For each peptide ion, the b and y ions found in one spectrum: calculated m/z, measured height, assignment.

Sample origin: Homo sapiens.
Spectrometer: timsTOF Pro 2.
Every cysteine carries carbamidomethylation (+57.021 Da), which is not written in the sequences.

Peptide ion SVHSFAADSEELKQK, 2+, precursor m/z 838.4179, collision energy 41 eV
324.167 1.00 = b3
403.266 0.98 = y3
411.199 0.46 = b4
558.267 0.23 = b5
629.304 0.40 = b6
815.368 0.21 = b8
861.468 0.45 = y7
976.495 0.30 = y8
1031.443 0.23 = b10
1047.532 0.82 = y9
1118.569 0.48 = y10
1265.637 0.50 = y11
1352.669 0.24 = y12
1401.664 0.65 = b13

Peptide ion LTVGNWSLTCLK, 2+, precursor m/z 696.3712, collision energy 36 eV
260.197 0.10 = y2
371.229 0.12 = b4
420.228 0.36 = y3
485.272 0.21 = b5
521.275 1.00 = y4
634.359 0.55 = y5
721.391 0.53 = y6
907.471 0.77 = y7
1021.514 0.21 = y8
1078.535 0.59 = y9
1177.603 0.32 = y10
1278.651 0.37 = y11

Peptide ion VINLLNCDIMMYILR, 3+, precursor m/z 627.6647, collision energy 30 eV
327.203 0.83 = b3
553.371 0.95 = b5
564.350 0.17 = y4
695.391 1.00 = y5
827.444 0.50 = b7

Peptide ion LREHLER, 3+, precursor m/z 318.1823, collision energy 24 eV
270.192 1.00 = b2
304.162 0.66 = y2
399.235 0.30 = b3
417.246 0.54 = y3
420.228 0.53 = y6²⁺
536.294 0.57 = b4
554.305 0.34 = y4

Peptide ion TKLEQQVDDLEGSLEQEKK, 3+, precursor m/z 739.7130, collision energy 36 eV
230.150 0.06 = b2
275.208 0.47 = y2
300.671 0.47 = b5²⁺
343.234 0.29 = b3
364.701 1.00 = b6²⁺
387.721 0.24 = y6²⁺
404.250 0.26 = y3
431.237 0.99 = y7²⁺
459.748 0.35 = y8²⁺
471.748 0.19 = b8²⁺
472.277 0.75 = b4
524.269 0.70 = y9²⁺
529.262 0.58 = b9²⁺
532.309 0.54 = y4
580.812 0.59 = y10²⁺
585.804 0.06 = b10²⁺
600.335 0.31 = b5
638.325 0.30 = y11²⁺
661.352 0.62 = y5
678.836 0.18 = b12²⁺
695.838 0.22 = y12²⁺
722.352 0.46 = b13²⁺
728.394 0.31 = b6
745.373 0.40 = y13²⁺
774.436 0.13 = y6
778.894 0.19 = b14²⁺
809.402 0.37 = y14²⁺
827.462 0.13 = b7
843.415 0.30 = b15²⁺
861.468 0.35 = y7
873.431 0.21 = y15²⁺
918.489 0.84 = y8
937.953 0.70 = y16²⁺
942.489 0.47 = b8
994.495 0.31 = y17²⁺
1036.013 0.34 = b18²⁺
1047.532 0.36 = y9
1057.516 0.76 = b9
1058.542 0.26 = y18²⁺
1160.616 0.30 = y10
1170.600 0.39 = b10
1275.643 0.35 = y11
1299.643 0.06 = b11
1356.664 0.06 = b12
1390.670 0.21 = y12
1556.780 0.23 = b14

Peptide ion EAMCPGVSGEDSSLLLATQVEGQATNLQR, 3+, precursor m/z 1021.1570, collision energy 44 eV
303.178 0.12 = y2
416.262 0.55 = y3
492.158 0.60 = b4
530.305 1.00 = y4
558.294 0.34 = y10²⁺
622.323 0.82 = y11²⁺
631.352 0.66 = y5
646.232 0.48 = b6
672.847 0.51 = y12²⁺
702.389 0.76 = y6
745.301 0.52 = b7
830.448 0.44 = y7
832.333 0.40 = b8
887.469 0.55 = y8
889.354 0.14 = b9
1016.512 0.75 = y9
1022.537 0.74 = y19²⁺
1115.569 0.67 = y21²⁺
1115.580 0.13 = y10
1220.456 0.68 = b12
1243.639 0.56 = y11
1285.656 0.26 = y25²⁺
1307.488 0.64 = b13
1344.687 0.49 = y12
1415.724 0.31 = y13
1420.572 0.12 = b14
1528.808 0.26 = y14
1533.656 0.26 = b15
1646.740 0.14 = b16

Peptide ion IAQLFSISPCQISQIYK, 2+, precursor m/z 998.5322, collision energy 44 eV
310.176 0.80 = y2
313.187 0.65 = b3
423.260 0.89 = y3
426.271 0.30 = b4
551.319 0.41 = y4
573.340 0.67 = b5
638.351 0.82 = y5
660.372 0.36 = b6
751.435 0.51 = y6
773.456 0.80 = b7
860.488 0.95 = b8
1039.524 0.55 = y8
1136.577 0.44 = y9
1223.609 1.00 = y10
1336.693 0.64 = y11
1358.714 0.31 = b12
1423.725 0.30 = y12
1570.793 0.32 = y13
1573.804 0.11 = b14
1683.877 0.14 = y14

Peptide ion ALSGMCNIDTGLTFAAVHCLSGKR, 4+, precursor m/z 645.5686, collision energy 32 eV
272.160 0.77 = b3
329.182 0.21 = b4
429.224 1.00 = y7²⁺
460.222 0.23 = b5
478.758 0.23 = y8²⁺
514.277 0.36 = y9²⁺
549.795 0.52 = y10²⁺
560.352 0.10 = y5
623.330 0.54 = y11²⁺
673.854 0.81 = y12²⁺
720.382 0.09 = y6
734.296 0.34 = b7
758.906 0.21 = y14²⁺
809.430 0.26 = y15²⁺
857.441 0.09 = y7
956.509 0.27 = y8
1027.547 0.09 = y9
1098.584 0.20 = y10
1245.652 0.31 = y11